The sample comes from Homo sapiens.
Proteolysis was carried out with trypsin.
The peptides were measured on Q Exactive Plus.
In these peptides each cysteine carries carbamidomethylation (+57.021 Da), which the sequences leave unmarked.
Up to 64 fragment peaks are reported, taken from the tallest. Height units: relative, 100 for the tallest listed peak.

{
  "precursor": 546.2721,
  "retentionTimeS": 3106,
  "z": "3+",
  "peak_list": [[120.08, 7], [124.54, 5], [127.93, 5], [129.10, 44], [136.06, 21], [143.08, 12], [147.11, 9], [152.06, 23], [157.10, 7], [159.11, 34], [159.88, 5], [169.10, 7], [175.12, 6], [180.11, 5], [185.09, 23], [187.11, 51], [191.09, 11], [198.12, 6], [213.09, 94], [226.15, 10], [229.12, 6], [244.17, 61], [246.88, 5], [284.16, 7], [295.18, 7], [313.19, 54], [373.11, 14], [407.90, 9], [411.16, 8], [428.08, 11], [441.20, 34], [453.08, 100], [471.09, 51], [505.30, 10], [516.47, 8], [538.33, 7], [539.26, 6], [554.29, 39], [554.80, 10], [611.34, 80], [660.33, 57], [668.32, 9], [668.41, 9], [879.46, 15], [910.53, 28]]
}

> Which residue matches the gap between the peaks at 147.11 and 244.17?
It works out to 97.06, which fits proline (P) (residue mass 97.05).

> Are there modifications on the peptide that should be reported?
Yes, phosphorylation on S12.

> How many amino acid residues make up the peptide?
14 residues.

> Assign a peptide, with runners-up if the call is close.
{"VSMPDVELNLKS(+79.97)PK": "99%"}

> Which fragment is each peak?
y1-H2O+ 129.10 | y1+ 147.11 | y3-H3PO4++ 157.10 | a2+ 159.11 | b2-H2O+ 169.10 | internal PD-CO 185.09 | b2+ 187.11 | internal PD 213.09 | y2-H2O+ 226.15 | internal VE 229.12 | y2+ 244.17 | y3-H3PO4+ 313.19 | y3+ 411.16 | internal PDVE 441.20 | y9-H3PO4++ 505.30 | y4+ 539.26 | y9++ 554.29 | y11-H3PO4++ 611.34 | y11++ 660.33 | y6-H3PO4+ 668.41 | y7+ 879.46 | y8-H3PO4+ 910.53

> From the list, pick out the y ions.
y1, y2, y3, y4, y7, y9 and y11.

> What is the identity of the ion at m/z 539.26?
Assignment for m/z 539.26: y4+, i.e. the last 4 residues (KSPK), charge 1+.

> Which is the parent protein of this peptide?
Neuroblast differentiation-associated protein AHNAK (AHNAK, Q09666), residues 3415 to 3428.